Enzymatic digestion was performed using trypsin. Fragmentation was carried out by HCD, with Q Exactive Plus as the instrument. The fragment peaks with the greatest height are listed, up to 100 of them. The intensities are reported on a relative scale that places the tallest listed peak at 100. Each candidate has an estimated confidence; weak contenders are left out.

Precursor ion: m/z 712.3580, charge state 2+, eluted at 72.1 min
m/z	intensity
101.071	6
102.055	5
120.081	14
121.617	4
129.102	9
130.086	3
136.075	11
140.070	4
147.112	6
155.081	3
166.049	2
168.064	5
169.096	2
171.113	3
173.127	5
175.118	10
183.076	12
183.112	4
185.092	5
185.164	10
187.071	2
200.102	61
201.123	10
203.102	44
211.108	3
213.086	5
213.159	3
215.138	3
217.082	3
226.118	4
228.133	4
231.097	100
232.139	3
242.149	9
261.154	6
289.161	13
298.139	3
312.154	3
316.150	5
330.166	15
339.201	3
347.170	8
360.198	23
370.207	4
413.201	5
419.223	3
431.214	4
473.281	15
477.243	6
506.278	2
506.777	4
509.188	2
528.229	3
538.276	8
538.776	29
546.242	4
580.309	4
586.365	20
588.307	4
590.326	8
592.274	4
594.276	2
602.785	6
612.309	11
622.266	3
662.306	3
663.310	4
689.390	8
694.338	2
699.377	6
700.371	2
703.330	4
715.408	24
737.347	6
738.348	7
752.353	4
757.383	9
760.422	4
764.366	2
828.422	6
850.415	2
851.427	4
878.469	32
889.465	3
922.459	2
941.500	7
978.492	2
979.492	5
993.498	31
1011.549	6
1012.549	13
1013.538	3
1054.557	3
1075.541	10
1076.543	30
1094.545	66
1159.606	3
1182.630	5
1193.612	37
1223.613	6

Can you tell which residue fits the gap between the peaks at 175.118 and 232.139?
Between the peaks lies a gap of 57.021, matching glycine (G), for which the residue mass is 57.021.

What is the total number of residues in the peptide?
Peptide length = 13 residues.

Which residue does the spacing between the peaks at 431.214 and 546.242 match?
The gap is 115.028, which matches aspartate (D), residue mass 115.027.

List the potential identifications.
TEVTDYELIAGGR - 0.99

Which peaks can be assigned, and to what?
- Imm-E, 102.055
- Imm-Y, 136.075
- internal VT-CO, 173.127
- y1, 175.118
- internal VT-H2O, 183.112
- internal VT, 201.123
- a2, 203.102
- b2-H2O, 213.086
- internal TD, 217.082
- b2, 231.097
- y2, 232.139
- internal IAG, 242.149
- y3, 289.161
- internal VTD-H2O, 298.139
- b3-H2O, 312.154
- internal VTD, 316.150
- b3, 330.166
- y4, 360.198
- b4-H2O, 413.201
- b4, 431.214
- y5, 473.281
- internal TDYE, 509.188
- b5-H2O, 528.229
- y10-H2O++, 538.776
- b5, 546.242
- y6, 586.365
- y11-H2O++, 588.307
- y7, 715.408
- y8, 878.469
- y9, 993.498
- y10-H2O, 1076.543
- y10, 1094.545
- y11, 1193.612
Likely interfering peptide: AQFPGAISM(ox)EIGGK, 2+, precursor 711.36. Ions: y1 147.112, b2 200.102, y3 261.154, b3 347.170, y7 737.347, y10 978.492, y11 1075.541